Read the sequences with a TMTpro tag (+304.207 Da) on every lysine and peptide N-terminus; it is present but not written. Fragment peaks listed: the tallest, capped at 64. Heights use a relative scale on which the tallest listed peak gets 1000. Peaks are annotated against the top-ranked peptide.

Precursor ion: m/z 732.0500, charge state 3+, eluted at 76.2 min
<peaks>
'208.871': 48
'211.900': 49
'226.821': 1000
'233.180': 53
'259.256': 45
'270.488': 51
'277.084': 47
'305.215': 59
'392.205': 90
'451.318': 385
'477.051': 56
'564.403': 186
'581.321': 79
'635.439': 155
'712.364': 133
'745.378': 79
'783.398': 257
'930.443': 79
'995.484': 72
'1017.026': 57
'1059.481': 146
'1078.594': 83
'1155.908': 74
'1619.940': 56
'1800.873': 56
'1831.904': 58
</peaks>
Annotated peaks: 451.32 y1, 564.40 y2, 635.44 y3, 581.32 b2, 712.36 b3, 783.40 b4, 930.44 b5, 1059.48 b6, 995.48 b6-CH4SO, 277.08 int M[+15.9949]E, 305.22 tag ion
Sequences that fit:
- FEMAM[+15.9949]ELGNSEAIK, 0.99
PTMs: oxidation on M5
Elemental formula: C83[13C]14H158N18[15N]4O30S2
Bonds covered: 8 of 13
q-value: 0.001

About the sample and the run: Enzyme used for proteolysis: trypsin. Instrument for these spectra: Orbitrap Fusion Lumos.